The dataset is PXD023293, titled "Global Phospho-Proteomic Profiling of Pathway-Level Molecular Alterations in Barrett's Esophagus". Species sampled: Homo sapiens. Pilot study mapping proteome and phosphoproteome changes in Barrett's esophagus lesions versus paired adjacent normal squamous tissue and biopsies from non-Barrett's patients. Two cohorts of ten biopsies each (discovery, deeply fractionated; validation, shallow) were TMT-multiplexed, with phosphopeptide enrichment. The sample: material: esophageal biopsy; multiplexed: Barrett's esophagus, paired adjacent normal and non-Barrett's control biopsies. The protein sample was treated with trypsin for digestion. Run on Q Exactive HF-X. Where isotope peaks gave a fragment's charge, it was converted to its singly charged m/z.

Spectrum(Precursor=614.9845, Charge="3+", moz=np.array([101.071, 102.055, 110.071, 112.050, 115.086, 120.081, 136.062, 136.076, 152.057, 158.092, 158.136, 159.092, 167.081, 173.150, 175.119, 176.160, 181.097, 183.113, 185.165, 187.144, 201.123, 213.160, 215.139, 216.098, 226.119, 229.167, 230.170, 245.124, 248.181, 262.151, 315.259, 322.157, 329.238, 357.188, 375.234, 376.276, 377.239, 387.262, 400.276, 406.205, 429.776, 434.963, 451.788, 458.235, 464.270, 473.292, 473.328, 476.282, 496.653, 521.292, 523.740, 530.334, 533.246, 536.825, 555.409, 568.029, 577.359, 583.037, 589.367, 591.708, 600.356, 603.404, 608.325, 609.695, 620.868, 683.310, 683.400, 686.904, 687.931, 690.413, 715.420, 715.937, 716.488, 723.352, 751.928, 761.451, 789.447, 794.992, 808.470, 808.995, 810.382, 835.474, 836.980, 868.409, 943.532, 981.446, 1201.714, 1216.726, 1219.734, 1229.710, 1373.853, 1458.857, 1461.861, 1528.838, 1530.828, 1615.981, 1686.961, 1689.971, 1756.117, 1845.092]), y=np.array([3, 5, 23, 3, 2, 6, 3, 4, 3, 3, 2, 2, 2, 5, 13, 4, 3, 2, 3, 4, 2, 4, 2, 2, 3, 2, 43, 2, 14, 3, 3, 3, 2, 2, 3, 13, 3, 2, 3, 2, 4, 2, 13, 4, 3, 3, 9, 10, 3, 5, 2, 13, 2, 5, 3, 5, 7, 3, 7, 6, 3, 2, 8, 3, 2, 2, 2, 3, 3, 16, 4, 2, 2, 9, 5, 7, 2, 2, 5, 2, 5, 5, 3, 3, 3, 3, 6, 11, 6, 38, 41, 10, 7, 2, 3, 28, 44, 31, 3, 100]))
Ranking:
1) [TMT6plex]-FSGSN[Deamidated]SGNTATLTISR	0.90
Elemental formula: C74[13C]4H128N21[15N]O29
Theoretical neutral mass: 1841.9322 Da
Mass error: -0.3 ppm
Matched intensity: 20%
Bond coverage: 14 of 15
Annotated peaks:
mz,ion
230.170,intact tag
690.413,y6
175.119,y1
476.282,y4
723.352,b5
608.325,b4
761.451,y7
589.367,y5
120.081,F immonium
521.292,b3
810.382,b6
262.151,y2
377.239,b1
158.092,y1-NH3
464.270,b2
981.446,b8
375.234,y3
245.124,y2-NH3